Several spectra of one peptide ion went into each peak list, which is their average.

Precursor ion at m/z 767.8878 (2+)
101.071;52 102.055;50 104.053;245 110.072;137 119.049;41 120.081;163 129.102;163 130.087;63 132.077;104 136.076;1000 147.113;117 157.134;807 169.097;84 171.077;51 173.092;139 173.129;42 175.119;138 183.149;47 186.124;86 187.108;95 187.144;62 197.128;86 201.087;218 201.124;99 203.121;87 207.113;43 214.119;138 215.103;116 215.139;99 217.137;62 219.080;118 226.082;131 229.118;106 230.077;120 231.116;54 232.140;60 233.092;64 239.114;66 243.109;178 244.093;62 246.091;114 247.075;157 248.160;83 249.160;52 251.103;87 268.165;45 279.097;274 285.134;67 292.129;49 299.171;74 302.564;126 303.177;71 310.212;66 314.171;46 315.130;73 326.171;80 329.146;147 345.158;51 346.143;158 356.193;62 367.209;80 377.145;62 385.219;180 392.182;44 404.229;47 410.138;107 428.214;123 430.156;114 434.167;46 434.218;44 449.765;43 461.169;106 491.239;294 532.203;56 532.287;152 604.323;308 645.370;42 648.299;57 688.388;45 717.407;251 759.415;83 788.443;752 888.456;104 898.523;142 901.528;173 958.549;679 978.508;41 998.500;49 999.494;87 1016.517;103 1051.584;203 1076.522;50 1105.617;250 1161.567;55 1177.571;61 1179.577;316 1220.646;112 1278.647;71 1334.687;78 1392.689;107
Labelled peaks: 175.119 (y1 +R), 232.140 (y2 +G), 303.177 (y3 +A), 434.218 (y4 +M), 491.239 (y5 +G), 604.323 (y6 +I), 717.407 (y7 +I), 788.443 (y8 +A), 901.528 (y9 +I), 958.549 (y10 +G), 1105.617 (y11 +F), 1220.646 (y12 +D), 1334.687 (y13 +N), 201.087 (b2 +AE), 315.130 (b3 +N), 430.156 (b4 +D), 173.092 (a2), 377.145 (internal NDF), 434.167 (internal NDFG), 102.055 (imm E), 104.053 (imm M), 120.081 (imm F)
Suggested sequence: AENDFGIAIIGMAGR
Estimated confidence: 99%
Close rivals: nothing close
PTMs: none; Chemical formula: C66H107N19O21S; Calculated monoisotopic mass: 1533.7610 Da; Explained intensity: 33%; Cleavages seen: 13 of 14; Residues the ladder does not order: A1-E2

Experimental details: Species of origin: Escherichia coli. Fragmentation technique: HCD.